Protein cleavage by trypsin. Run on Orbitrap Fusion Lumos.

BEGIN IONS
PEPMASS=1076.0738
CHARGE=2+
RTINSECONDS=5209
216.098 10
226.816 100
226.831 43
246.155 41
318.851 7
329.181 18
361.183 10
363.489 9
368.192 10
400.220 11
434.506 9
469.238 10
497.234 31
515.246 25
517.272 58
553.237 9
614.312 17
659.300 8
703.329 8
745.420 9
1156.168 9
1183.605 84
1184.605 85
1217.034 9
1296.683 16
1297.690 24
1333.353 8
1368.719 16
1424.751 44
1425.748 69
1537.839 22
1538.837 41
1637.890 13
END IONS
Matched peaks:
y2 246.155
y3 361.183
y5 517.272
y7 703.329
y12 1183.605
y13 1296.683
y15 1424.751
y16 1537.839
b3 216.098
b4 329.181
b5 400.220
b6 515.246
b7 614.312
b6-H2O 497.234
int. PAAQ 368.192
y12 isotope 1184.605
y13 isotope 1297.690
y15 isotope 1425.748
Interpretation: TGGLADVIGALPAAQIADGVDAR
Certainty: very high
Next best: nothing close
Modifications: none; Elemental formula: C92H155N27O32; Bond coverage: 12 of 22; Neutral mass: 2150.133 Da; Order not shown by the fragments: T1-G3, G9-A10, P12-I16, A17-D18, G19-V20, A22-R23